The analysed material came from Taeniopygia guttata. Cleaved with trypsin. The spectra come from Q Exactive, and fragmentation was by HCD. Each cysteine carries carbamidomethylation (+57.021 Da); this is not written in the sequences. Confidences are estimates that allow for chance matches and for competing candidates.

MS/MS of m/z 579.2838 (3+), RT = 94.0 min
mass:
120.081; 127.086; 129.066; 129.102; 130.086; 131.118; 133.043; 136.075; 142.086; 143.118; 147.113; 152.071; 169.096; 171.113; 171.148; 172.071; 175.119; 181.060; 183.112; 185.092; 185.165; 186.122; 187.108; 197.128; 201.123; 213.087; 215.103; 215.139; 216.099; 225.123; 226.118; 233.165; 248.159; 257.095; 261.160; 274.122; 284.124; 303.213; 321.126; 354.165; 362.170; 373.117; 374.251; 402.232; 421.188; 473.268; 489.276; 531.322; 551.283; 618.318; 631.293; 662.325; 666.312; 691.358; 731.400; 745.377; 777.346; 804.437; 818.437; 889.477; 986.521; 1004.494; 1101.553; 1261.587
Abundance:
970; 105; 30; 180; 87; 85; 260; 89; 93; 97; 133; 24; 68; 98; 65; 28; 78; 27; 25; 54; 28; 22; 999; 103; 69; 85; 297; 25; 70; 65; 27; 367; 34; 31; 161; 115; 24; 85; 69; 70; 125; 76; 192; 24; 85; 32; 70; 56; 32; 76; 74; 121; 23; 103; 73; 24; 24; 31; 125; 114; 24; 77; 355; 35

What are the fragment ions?
147.113 (y1), 303.213 (y2), 374.251 (y3), 489.276 (y4), 618.318 (y5), 731.400 (y6), 818.437 (y7), 889.477 (y8), 1004.494 (y9), 1101.553 (y10), 551.283 (y10++), 1261.587 (y11), 631.293 (y11++), 215.103 (b2), 362.170 (b3), 129.102 (y1-H2O), 130.086 (y1-NH3), 187.108 (a2), 183.112 (int. SL-H2O), 185.092 (int. PD-CO), 201.123 (int. SL), 213.087 (int. PD), 233.165 (int. FI-CO), 261.160 (int. FI), 274.122 (int. IC), 284.124 (int. PDA), 373.117 (int. CPD), 421.188 (int. FIC), 120.081 (imm. F), 133.043 (imm. C(cam))

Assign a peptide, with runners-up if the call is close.
DVFICPDASLEDARK
Confidence in the match: 99%

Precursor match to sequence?
That is an error of +2.8 ppm, since the calculated m/z is 579.2822.

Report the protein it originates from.
protein deglycase (PARK7, H0YWD3), residues 87 to 101.